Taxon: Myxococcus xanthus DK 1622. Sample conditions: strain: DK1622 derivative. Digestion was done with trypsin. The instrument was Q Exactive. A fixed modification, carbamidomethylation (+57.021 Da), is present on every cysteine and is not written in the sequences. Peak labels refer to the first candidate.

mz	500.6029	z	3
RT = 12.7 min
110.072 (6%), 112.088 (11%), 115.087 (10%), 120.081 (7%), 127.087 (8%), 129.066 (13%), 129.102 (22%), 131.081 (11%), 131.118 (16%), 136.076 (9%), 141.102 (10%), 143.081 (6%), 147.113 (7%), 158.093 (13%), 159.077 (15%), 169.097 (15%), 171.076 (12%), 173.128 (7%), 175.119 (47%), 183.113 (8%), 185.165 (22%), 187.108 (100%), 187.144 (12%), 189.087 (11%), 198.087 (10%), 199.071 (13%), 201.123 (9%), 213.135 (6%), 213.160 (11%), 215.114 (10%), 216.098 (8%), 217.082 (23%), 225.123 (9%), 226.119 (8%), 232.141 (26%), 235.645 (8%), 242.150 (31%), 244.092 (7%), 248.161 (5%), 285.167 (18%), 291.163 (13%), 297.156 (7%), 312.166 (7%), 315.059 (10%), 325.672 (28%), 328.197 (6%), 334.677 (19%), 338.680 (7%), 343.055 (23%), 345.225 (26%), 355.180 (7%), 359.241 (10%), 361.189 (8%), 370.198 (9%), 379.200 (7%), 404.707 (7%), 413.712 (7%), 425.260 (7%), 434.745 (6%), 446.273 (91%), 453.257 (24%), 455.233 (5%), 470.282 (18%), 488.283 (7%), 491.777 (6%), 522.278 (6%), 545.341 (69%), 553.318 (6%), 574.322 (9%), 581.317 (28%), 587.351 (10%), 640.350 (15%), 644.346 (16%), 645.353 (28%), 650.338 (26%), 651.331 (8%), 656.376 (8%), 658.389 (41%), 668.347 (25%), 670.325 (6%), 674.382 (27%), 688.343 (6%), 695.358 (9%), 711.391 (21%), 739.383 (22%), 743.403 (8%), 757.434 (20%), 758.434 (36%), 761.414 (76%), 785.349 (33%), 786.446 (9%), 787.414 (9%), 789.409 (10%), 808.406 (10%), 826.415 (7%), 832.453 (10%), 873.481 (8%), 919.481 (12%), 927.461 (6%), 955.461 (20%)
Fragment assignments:
- 112.09: immonium R-NH3
- 129.07: b2
- 131.08: SA-CO internal
- 141.10: PA-CO internal
- 158.09: y1-NH3
- 159.08: SA internal
- 169.10: PA internal
- 173.13: VT-CO internal
- 175.12: y1
- 183.11: VT-H2O internal
- 189.09: SE-CO internal
- 198.09: QS-H2O internal
- 199.07: SE-H2O internal
- 201.12: VT internal
- 215.11: y2-NH3
- 216.10: QS internal
- 217.08: SE internal
- 232.14: y2
- 285.17: b3
- 291.16: b6++
- 297.16: PAQ internal
- 325.67: b7-H2O++
- 328.20: y3-NH3
- 334.68: b7++
- 345.23: y3
- 361.19: b8-H2O++
- 370.20: b8++
- 404.71: b9-H2O++
- 413.71: b9++
- 425.26: a5
- 446.27: y4
- 453.26: b5
- 545.34: y5
- 553.32: a6
- 581.32: b6
- 640.35: a7
- 650.34: b7-H2O
- 656.38: y6-H2O
- 668.35: b7
- 674.38: y6
- 711.39: a8
- 739.38: b8
- 743.40: y7-H2O
- 761.41: y7
- 808.41: b9-H2O
- 826.42: b9
- 832.45: y8
- 919.48: y9
- 927.46: a10
- 955.46: b10
Sequences that fit:
1. GARPAQSASEVTLGR | 99%
PTMs: none | Chemical formula: C61H106N22O22 | Calculated mass: 1498.7852 Da | Mass error: +1.1 ppm | Backbone bonds with an ion: 12 of 14 | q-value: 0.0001 | Protein match: TonB-dependent receptor (MXAN_7331, Q1CVX9) | Species: Myxococcus xanthus | Measured neutral mass: 1498.787 Da | Order not fixed by the main ion series: G1-A2, P4-A5